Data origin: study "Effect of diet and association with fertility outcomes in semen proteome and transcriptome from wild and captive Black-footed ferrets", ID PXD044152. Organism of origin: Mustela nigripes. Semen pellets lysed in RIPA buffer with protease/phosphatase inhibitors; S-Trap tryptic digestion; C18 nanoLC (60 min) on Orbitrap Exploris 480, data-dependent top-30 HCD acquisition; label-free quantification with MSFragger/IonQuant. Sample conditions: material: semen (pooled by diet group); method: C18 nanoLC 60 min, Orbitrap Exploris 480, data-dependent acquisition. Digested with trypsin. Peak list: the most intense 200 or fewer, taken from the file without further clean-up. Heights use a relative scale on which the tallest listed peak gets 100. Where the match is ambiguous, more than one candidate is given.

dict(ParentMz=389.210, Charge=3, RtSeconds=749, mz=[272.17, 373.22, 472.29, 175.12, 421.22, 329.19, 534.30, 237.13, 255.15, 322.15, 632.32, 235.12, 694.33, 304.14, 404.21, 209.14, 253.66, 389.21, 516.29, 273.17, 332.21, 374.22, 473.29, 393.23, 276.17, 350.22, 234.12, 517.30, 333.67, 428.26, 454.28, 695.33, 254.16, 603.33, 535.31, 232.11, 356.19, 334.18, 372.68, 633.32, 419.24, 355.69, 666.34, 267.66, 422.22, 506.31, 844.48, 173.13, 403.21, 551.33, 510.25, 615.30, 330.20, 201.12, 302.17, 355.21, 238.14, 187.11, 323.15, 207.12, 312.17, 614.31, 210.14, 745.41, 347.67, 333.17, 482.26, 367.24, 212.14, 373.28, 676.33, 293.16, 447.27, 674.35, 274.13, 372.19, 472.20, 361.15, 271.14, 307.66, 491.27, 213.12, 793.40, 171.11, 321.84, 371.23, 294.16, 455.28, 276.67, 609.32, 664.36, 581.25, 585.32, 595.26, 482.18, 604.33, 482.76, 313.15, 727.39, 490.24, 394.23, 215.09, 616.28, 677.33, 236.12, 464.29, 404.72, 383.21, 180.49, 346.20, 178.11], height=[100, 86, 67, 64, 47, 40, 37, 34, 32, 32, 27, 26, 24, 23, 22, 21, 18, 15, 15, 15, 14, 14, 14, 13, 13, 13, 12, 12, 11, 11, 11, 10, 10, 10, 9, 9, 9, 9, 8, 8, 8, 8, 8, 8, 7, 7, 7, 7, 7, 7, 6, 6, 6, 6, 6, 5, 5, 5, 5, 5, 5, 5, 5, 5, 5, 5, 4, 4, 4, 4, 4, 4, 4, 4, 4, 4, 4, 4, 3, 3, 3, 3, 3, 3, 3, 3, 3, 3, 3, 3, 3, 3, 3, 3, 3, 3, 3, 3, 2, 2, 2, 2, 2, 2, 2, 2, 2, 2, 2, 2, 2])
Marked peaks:
- 175.12: y1 +R
- 272.17: y2 +P
- 373.22: y3 +T
- 187.11: y3++
- 472.29: y4 +V
- 632.32: y5 +C[Carbamidomethyl]
- 745.41: y6 +L
- 844.48: y7 +V
- 491.27: y8++ +H
- 322.15: b3 +SPH
- 421.22: b4 +V
- 534.30: b5 +L
- 267.66: b5++
- 694.33: b6 +C[Carbamidomethyl]
- 347.67: b6++
- 793.40: b7 +V
- 254.16: y2-H2O
- 255.15: y2-NH3
- 355.21: y3-H2O
- 356.19: y3-NH3
- 178.11: y3-H2O++
- 454.28: y4-H2O
- 614.31: y5-H2O
- 615.30: y5-NH3
- 307.66: y5-H2O++
- 727.39: y6-H2O
- 482.26: y8-H2O++
- 304.14: b3-H2O
- 403.21: b4-H2O
- 516.29: b5-H2O
- 676.33: b6-H2O
- 294.16: a3
- 393.23: a4
- 506.31: a5
- 666.34: a6
- 383.21: precursor-H2O+++
- 389.21: precursor+++
- 173.13: int VT-CO
- 201.12: int VT
- 207.12: int PH-CO
- 209.14: int HV-CO
- 235.12: int PH
- 237.13: int HV
- 334.18: int PHV
- 350.22: int HVL
- 361.15: int C[Carbamidomethyl]VT
- 447.27: int PHVL
- 510.25: int HVLC[Carbamidomethyl]
- 210.14: int HV-CO 13C
- 236.12: int PH 13C
- 238.14: int HV 13C
- 273.17: y2 13C
- 323.15: b3 13C
- 374.22: y3 13C
- 394.23: a4 13C
- 422.22: b4 13C
- 455.28: y4-H2O 13C
- 473.29: y4 13C
- 482.76: y8-H2O++ 13C
- 535.31: b5 13C
- 633.32: y5 13C
- 695.33: b6 13C
Call: SPHVLC[Carbamidomethyl]VTPR
Conf.: 99%
Mods: carbamidomethylation on C6 | Calculated mass: 1164.6074 Da | Bonds covered: 8 of 9 | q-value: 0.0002 | Neutral mass: 1164.608 Da | Stretches of unproven order: S1-P2